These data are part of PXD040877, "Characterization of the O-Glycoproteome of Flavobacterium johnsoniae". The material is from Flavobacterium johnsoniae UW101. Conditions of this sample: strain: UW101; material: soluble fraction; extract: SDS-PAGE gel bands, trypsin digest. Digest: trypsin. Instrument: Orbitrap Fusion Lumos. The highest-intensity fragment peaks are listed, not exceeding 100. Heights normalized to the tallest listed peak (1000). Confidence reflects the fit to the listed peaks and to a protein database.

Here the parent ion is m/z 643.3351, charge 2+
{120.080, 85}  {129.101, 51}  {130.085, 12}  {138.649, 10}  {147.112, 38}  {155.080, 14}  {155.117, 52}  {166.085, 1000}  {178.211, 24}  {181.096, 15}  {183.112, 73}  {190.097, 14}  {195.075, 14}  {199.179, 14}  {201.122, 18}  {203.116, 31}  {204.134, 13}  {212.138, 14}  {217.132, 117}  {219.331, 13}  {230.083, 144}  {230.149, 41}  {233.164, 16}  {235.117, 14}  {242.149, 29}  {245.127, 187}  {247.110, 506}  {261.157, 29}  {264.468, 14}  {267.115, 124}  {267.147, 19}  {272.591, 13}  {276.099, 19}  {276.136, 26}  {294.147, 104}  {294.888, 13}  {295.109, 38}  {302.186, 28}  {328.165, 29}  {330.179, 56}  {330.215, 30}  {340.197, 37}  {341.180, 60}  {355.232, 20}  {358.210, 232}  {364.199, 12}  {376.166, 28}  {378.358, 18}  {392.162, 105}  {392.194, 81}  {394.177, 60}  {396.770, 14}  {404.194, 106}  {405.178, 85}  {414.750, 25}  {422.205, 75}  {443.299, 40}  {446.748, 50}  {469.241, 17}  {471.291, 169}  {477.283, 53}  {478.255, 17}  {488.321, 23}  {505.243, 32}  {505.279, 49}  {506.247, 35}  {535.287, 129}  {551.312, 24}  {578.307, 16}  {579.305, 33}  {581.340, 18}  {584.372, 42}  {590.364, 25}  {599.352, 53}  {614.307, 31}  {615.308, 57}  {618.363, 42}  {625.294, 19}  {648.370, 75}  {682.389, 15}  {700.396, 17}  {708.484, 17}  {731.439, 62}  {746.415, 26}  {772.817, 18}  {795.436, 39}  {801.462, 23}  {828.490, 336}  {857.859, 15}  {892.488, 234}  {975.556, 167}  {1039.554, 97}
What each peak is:
m/z 147.112: y1 +K
m/z 294.147: y2 +M[Oxidation]
m/z 422.205: y3 +Q
m/z 535.287: y4 +I
m/z 648.370: y5 +I
m/z 795.436: y6 +F
m/z 892.488: y7 +P
m/z 446.748: y7^2+
m/z 1039.554: y8 +F
m/z 247.110: b2 +VM[Oxidation]
m/z 394.177: b3 +F
m/z 129.101: y1-H2O
m/z 130.085: y1-NH3
m/z 230.149: y2-CH4SO
m/z 276.136: y2-H2O
m/z 404.194: y3-H2O
m/z 405.178: y3-NH3
m/z 471.291: y4-CH4SO
m/z 584.372: y5-CH4SO
m/z 731.439: y6-CH4SO
m/z 828.490: y7-CH4SO
m/z 414.750: y7-CH4SO^2+
m/z 975.556: y8-CH4SO
m/z 183.112: b2-CH4SO
m/z 330.179: b3-CH4SO
m/z 376.166: b3-H2O
m/z 355.232: int IIQ
m/z 358.210: int PFI
m/z 392.162: int M[Oxidation]FP
m/z 392.194: int FPF
m/z 505.279: int FPFI
m/z 599.352: int PFIIQ
m/z 120.080: imm F
Potential peptides:
#1 VM[Oxidation]FPFIIQM[Oxidation]K [99%]
Modifications: oxidation on M2 and oxidation on M9; Calculated mass: 1284.6610 Da; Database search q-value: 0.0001; Precursor neutral mass: 1284.656 Da; Order taken from the database: V1-M2